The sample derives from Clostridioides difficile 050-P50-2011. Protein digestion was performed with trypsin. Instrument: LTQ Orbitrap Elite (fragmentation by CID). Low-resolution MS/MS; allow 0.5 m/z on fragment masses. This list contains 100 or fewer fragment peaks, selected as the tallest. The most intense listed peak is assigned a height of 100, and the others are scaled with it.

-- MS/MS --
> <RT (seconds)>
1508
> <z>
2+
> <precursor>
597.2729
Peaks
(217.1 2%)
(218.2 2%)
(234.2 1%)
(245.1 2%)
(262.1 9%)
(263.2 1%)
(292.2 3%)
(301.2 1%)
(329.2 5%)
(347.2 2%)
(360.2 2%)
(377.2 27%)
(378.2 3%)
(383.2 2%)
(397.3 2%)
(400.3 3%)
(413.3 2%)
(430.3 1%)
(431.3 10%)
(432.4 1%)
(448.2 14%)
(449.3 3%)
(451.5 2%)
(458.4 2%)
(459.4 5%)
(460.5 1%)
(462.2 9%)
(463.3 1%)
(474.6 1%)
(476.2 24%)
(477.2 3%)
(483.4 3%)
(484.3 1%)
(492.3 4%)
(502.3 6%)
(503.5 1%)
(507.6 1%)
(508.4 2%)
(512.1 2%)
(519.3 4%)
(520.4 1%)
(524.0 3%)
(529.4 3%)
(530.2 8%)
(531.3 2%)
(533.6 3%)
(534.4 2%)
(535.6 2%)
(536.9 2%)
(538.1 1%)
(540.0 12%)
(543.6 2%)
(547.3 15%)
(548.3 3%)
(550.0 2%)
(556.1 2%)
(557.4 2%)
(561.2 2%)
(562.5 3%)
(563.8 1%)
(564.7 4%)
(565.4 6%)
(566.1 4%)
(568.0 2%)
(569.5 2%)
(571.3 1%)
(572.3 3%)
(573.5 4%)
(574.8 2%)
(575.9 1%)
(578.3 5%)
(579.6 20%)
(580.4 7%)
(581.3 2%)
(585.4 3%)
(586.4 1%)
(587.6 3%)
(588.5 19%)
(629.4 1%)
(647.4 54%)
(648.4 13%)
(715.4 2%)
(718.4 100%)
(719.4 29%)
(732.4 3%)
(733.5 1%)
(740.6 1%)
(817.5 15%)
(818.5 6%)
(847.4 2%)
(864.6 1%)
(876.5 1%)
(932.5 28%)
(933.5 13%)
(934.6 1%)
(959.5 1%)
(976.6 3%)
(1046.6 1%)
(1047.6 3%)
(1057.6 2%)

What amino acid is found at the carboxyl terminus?
K, lysine.

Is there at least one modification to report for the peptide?
No modification to report.

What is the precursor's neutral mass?
The m/z less the proton mass (1.00728), all multiplied by 2, is 1192.531 Da.

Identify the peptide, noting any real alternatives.
- FNDVAGQDEAK, 99%

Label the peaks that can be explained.
y7 at 718.4 | y6 at 647.4 | y7+i at 719.4 | y9 at 932.5 | b3 at 377.2 | b4 at 476.2 | precursor-H2O²⁺ at 588.5 | b5 at 547.3 | y8 at 817.5 | a4 at 448.2 | y9+i at 933.5 | y6+i at 648.4 | b2 at 262.1 | y4 at 462.2 | b5-NH3 at 530.2 | y8+i at 818.5 | y3-H2O at 329.2 | a5 at 519.3 | b7 at 732.4 | b3+i at 378.2 | b4+i at 477.2 | b5+i at 548.3 | b9 at 976.6 | b5-H2O at 529.4 | y10²⁺ at 524.0 | y5-H2O at 572.3 | b10 at 1047.6 | b3-NH3 at 360.2 | b7-NH3 at 715.4 | b5-NH3+i at 531.3 | y4+i at 463.3 | b7+i at 733.5

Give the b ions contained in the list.
b2, b3, b4, b5, b7, b9 and b10.

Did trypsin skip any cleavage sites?
Missed sites: 0.

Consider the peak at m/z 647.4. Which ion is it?
The signal at m/z 647.4 is annotated y6: the last 6 residues (GQDEAK), charge 1+.